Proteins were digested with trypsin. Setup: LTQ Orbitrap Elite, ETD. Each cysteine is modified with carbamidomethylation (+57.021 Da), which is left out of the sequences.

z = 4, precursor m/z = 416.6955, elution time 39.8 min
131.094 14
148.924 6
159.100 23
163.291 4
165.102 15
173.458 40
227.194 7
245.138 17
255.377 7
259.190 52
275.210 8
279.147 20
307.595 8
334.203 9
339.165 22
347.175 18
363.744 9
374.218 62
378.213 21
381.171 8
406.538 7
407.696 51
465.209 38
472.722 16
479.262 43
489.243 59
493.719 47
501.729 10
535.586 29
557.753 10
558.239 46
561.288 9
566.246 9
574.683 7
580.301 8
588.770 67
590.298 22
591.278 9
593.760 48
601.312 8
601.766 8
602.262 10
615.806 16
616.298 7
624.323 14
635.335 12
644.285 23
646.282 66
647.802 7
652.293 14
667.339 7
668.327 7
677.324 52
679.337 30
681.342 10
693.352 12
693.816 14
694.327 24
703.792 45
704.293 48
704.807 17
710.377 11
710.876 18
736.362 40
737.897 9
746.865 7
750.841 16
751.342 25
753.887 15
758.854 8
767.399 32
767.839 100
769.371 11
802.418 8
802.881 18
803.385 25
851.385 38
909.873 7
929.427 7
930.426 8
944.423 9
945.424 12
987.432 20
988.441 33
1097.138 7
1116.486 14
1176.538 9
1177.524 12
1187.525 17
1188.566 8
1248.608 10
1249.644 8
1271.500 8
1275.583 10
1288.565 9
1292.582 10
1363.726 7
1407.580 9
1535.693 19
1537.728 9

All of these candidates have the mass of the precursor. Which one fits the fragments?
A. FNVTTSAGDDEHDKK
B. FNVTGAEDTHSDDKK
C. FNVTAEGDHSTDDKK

It is C, FNVTAEGDHSTDDKK. c and z ion matches: 16 for A, 22 for B and 28 for C.

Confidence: near certain
Matched peaks: 275.210 y2 | 945.424 y8 | 131.094 z1 | 259.190 z2 | 374.218 z3 | 489.243 z4 | 590.298 z5 | 677.324 z6 | 339.165 z6^2 | 407.696 z7^2 | 465.209 z8^2 | 493.719 z9^2 | 558.239 z10^2 | 593.760 z11^2 | 644.285 z12^2 | 693.816 z13^2 | 750.841 z14^2 | 165.102 c1 | 279.147 c2 | 378.213 c3 | 479.262 c4 | 679.337 c6 | 736.362 c7 | 851.385 c8 | 988.441 c9 | 1176.538 c11 | 588.770 c11^2 | 646.282 c12^2 | 703.792 c13^2 | 767.839 c14^2 | 1116.486 z10+1 | 1187.525 z11+1 | 1288.565 z12+1 | 704.293 c13^2 iso1 | 751.342 z14^2 iso1